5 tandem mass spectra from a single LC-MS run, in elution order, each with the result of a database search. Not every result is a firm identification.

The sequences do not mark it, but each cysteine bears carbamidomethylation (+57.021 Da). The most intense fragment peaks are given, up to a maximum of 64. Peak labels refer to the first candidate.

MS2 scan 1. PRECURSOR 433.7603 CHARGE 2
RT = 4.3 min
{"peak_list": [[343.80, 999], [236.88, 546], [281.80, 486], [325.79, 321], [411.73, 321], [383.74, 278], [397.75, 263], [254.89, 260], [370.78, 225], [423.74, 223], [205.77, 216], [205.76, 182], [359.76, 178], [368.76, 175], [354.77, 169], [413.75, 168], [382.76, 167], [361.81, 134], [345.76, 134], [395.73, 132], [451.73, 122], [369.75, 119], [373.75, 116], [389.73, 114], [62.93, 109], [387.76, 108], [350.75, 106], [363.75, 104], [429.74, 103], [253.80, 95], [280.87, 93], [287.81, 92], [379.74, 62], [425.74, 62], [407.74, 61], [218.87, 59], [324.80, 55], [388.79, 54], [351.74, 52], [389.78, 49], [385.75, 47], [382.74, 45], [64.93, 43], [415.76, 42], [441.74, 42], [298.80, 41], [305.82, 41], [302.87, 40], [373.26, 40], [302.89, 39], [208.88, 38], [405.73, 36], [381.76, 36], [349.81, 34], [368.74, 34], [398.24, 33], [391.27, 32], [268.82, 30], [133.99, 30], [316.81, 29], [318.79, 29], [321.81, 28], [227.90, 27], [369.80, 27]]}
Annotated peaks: none made
Peptide call: unknown

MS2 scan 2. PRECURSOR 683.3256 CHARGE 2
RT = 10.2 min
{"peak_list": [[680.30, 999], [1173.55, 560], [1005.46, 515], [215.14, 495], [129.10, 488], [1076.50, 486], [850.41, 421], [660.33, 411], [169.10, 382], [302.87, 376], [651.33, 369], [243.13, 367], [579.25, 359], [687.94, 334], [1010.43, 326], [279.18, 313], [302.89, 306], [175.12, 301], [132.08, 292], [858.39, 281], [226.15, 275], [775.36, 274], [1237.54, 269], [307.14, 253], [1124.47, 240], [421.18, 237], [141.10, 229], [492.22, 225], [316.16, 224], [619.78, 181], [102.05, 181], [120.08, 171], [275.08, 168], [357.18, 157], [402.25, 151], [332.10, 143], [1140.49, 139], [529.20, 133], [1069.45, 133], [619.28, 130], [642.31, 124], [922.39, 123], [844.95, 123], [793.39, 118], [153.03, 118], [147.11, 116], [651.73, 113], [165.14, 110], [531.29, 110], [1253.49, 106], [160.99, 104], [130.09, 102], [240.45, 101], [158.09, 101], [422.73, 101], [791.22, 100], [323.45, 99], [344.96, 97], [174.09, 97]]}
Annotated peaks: 175.12 y1 +R, 402.25 y3 +VQ, 531.29 y4 +E, 660.33 y5 +E, 775.36 y6 +D, 922.39 y7 +M[Oxidation], 1069.45 y8 +F, 1140.49 y9 +A, 1237.54 y10 +P, 619.28 y10(2+), 226.15 b2 +KP, 158.09 y1-17, 642.31 y5-18, 858.39 y7-64, 1005.46 y8-64, 1076.50 y9-64, 1173.55 y10-64, 279.18 b3-18, 651.33 p-64(2+), 316.16 PAF internal, 357.18 EVQ internal, 102.05 immonium E, 120.08 immonium F, 619.78 y10(2+)+i
Peptide call: KPAFM[Oxidation]DEEVQR, almost certain
PTMs: oxidation on M5; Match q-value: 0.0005; Residues whose order the peaks leave open: V9-Q10

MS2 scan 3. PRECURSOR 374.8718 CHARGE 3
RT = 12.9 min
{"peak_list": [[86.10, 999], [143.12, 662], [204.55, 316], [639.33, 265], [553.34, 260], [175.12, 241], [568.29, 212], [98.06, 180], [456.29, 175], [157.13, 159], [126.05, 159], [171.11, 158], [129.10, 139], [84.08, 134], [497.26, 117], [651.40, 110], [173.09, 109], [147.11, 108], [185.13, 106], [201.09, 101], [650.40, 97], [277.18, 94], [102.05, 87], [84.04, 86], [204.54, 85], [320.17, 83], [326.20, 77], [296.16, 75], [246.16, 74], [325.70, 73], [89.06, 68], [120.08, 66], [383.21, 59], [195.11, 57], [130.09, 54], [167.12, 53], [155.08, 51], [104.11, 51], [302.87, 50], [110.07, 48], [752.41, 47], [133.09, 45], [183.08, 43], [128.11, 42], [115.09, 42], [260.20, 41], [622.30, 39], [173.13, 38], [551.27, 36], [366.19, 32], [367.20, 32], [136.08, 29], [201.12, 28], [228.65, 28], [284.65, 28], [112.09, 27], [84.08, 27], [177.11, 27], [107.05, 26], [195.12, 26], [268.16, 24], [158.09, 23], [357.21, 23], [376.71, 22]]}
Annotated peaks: 175.12 y1 +R, 246.16 y2 +A, 383.21 y3 +H, 497.26 y4 +N, 568.29 y5 +A, 284.65 y5(2+), 639.33 y6 +A, 320.17 y6(2+), 752.41 y7 +L, 376.71 y7(2+), 171.11 b2 +GL, 158.09 y1-17, 366.19 y3-17, 551.27 y5-17, 622.30 y6-17, 143.12 a2, 157.13 AL-28 internal, 173.09 EA-28 internal, 183.08 EA-18 internal, 185.13 AL internal, 201.09 EA internal, 84.04 immonium E-18, 86.10 immonium L/I, 102.05 immonium E, 110.07 immonium H, 112.09 immonium R-17
Peptide call: GLEALAANHAR, almost certain
PTMs: none; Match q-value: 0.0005; Residues whose order the peaks leave open: G1-L2, E3-A4

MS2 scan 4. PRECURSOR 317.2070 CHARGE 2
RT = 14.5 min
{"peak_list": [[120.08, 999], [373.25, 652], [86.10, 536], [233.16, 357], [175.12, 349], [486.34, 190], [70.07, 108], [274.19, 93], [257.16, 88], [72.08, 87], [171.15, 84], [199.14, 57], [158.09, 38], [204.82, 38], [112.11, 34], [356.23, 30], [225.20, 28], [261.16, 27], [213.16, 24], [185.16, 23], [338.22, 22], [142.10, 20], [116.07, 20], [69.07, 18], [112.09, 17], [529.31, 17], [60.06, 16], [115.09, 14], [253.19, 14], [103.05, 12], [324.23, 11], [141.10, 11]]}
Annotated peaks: none made
Peptide call: none found

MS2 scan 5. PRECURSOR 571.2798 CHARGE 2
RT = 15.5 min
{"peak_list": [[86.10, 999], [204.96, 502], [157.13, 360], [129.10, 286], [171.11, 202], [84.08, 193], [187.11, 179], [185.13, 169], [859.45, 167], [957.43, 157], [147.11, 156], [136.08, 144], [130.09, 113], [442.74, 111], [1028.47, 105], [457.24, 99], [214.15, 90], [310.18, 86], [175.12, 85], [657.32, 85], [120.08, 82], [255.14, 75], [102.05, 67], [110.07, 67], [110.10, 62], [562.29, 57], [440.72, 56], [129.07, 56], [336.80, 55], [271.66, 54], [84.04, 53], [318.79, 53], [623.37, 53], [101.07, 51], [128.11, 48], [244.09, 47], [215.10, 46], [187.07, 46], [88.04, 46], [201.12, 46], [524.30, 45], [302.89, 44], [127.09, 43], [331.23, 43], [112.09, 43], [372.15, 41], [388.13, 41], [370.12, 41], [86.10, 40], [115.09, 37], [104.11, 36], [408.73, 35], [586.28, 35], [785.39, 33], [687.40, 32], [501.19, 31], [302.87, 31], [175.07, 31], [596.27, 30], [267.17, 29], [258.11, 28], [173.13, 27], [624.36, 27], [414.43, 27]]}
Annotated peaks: 147.11 y1 +K, 310.18 y2 +Y, 457.24 y3 +F, 586.28 y4 +E, 657.32 y5 +A, 785.39 y6 +Q, 957.43 y8 +GD, 1028.47 y9 +A, 185.13 b2 +LA, 129.10 y1-18, 130.09 y1-17, 157.13 a2, 129.07 AG internal, 244.09 DQ internal, 372.15 AGDQ internal, 84.04 immonium E-18, 84.08 immonium K-17, 86.10 immonium L/I, 88.04 immonium D, 101.07 immonium Q, 102.05 immonium E, 120.08 immonium F, 136.08 immonium Y
Peptide call: LAGDQAEFYK, almost certain
PTMs: none; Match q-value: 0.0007; Residues whose order the peaks leave open: G3-D4

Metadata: The biological source of the sample is Mus musculus. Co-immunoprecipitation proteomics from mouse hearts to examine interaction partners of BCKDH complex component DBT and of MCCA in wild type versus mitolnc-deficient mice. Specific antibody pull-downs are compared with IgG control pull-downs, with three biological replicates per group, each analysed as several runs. Conditions of this sample: genotype: wild type; treatment: IgG control pull-down. For digestion, trypsin was used. Mass spectrometer: Q Exactive. Fragmentation method: HCD.